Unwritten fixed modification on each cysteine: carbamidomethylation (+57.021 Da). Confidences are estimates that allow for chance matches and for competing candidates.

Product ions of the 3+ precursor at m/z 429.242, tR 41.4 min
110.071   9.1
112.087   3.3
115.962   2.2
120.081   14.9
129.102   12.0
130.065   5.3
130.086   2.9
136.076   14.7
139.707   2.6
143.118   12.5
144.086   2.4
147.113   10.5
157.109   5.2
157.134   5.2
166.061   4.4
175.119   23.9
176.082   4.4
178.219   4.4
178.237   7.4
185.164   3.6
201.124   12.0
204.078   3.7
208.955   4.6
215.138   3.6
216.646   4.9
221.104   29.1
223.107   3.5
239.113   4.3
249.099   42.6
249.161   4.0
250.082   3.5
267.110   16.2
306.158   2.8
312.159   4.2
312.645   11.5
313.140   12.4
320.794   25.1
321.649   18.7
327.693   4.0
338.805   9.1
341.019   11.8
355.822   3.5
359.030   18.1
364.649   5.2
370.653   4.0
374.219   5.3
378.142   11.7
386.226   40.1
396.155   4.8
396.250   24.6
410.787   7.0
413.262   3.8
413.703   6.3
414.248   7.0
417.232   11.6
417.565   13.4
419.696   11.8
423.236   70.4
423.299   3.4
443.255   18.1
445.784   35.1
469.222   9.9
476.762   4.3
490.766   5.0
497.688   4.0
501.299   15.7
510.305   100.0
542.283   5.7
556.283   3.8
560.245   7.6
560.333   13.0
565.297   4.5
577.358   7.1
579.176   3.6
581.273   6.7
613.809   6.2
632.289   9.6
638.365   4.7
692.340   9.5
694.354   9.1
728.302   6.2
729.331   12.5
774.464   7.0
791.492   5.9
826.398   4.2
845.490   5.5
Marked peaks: y1 +R = 175.119; y4 +FVR = 577.358; y6 +TI = 791.492; y6^2+ = 396.250; y7^2+ +V = 445.784; y8^2+ +E = 510.305; y9^3+ +H = 386.226; b2 +EH = 267.110; b3 +E = 396.155; y1-18 = 157.109; y3-17 = 413.262; y4-17 = 560.333; y6-17 = 774.464; y8-18^2+ = 501.299; b2-18 = 249.099; b3-18 = 378.142; a2 = 239.113; precursor-18^3+ = 423.236; internal VT = 201.124; internal TI = 215.138; internal EVTI = 443.255; immonium H = 110.071; immonium R-17 = 112.087; immonium F = 120.081
Leading candidate: EHEVTIFVRR
How sure: probable, 90%
Formula: C57H92N18O16
Calculated mass: 1284.6939 Da
Bonds covered: 6 of 9
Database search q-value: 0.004
Source protein: ATP-citrate synthase (Acly, Q91V92)
Organism: Mus musculus
Stretches of unproven order: T5-I6, F7-R9

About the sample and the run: The sample was sourced from Mus musculus. Recorded for this sample: strain: MIN6; material: small extracellular vesicles from beta cells; treatment: pro-inflammatory cytokines. The protease here was trypsin. Mass spectrometer Orbitrap Fusion Lumos, fragmentation HCD.